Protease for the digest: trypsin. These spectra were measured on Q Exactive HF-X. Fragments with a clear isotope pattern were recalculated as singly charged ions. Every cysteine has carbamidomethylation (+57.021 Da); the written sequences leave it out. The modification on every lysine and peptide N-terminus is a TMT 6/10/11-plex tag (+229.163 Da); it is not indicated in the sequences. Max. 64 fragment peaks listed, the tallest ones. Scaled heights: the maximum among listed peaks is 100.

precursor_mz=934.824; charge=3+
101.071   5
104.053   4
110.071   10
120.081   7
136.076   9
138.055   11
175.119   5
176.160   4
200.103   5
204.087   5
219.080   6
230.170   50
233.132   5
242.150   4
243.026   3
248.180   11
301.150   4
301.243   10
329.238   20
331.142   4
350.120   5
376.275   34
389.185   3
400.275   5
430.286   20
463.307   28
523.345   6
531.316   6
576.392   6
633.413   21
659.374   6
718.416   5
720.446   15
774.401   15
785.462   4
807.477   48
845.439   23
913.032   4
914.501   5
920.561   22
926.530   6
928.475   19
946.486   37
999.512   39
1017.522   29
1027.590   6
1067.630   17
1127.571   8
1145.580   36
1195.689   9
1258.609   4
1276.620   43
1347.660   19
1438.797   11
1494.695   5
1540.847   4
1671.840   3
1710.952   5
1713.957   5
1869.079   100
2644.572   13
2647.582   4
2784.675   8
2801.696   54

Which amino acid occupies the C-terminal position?
Lysine, K.

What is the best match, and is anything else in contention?
1. VAMQDATAQMAM[+15.9949]LQFISSGLSK: confident

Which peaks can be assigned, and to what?
376.275 [y1]; 463.307 [y2]; 576.392 [y3]; 633.413 [y4]; 720.446 [y5]; 807.477 [y6]; 920.561 [y7]; 1067.630 [y8]; 1195.689 [y9]; 329.238 [b1]; 400.275 [b2]; 531.316 [b3]; 659.374 [b4]; 774.401 [b5]; 845.439 [b6]; 946.486 [b7]; 1017.522 [b8]; 1145.580 [b9]; 1276.620 [b10]; 1347.660 [b11]; 1494.695 [b12]; 928.475 [b7-H2O]; 999.512 [b8-H2O]; 1127.571 [b9-H2O]; 1258.609 [b10-H2O]; 1671.840 [b14-CH4SO]; 301.243 [a1]; 200.103 [internal AQ]; 219.080 [internal AM[+15.9949]]; 242.150 [internal LQ]; 301.150 [internal TAQ]; 331.142 [internal AMQ]; 350.120 [internal MAM[+15.9949]]; 389.185 [internal M[+15.9949]LQ]; 101.071 [imm. Q]; 104.053 [imm. M]; 120.081 [imm. F]; 230.170 [intact tag]

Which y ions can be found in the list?
y1, y2, y3, y4, y5, y6, y7, y8 and y9.

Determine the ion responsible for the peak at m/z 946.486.
m/z 946.486 is identified as b7, representing the first 7 residues (VAMQDAT), charge 1+.

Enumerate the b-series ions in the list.
b1, b2, b3, b4, b5, b6, b7, b8, b9, b10, b11 and b12.

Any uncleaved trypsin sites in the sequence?
Count: 0.